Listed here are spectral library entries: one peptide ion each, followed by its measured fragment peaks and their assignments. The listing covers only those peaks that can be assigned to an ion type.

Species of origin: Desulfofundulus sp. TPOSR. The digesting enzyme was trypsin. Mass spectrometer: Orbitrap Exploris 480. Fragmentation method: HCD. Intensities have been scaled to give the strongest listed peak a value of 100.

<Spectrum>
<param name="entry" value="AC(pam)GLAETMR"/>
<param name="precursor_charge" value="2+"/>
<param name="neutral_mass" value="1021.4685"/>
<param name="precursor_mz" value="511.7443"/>
<mz_array>777.396 607.289 218.097 246.092 536.250 720.374 303.113 407.209 175.120 476.225 345.163 171.114 143.119 390.183 388.204 951.443 232.075 760.366 416.200 302.137 306.160 242.150 102.055 158.094</mz_array>
<intensity_array>100 43 33 14 14 12 11 8 7 7 5 3 3 3 3 3 3 2 2 1 1 1 1 1</intensity_array>
<ann>"y7+" "y5+" "a2+" "b2+" "y4+" "y6+" "b3+" "y3+" "y1+" "y8++" "int C(pam)GL" "int GL" "int GL-CO" "y3-NH3+" "a4+" "y8+" "int C(pam)G" "y7-NH3+" "b4+" "int AET" "y2+" "int GLA" "E immonium" "y1-NH3+"</ann>
</Spectrum>
Probability correct: 0.99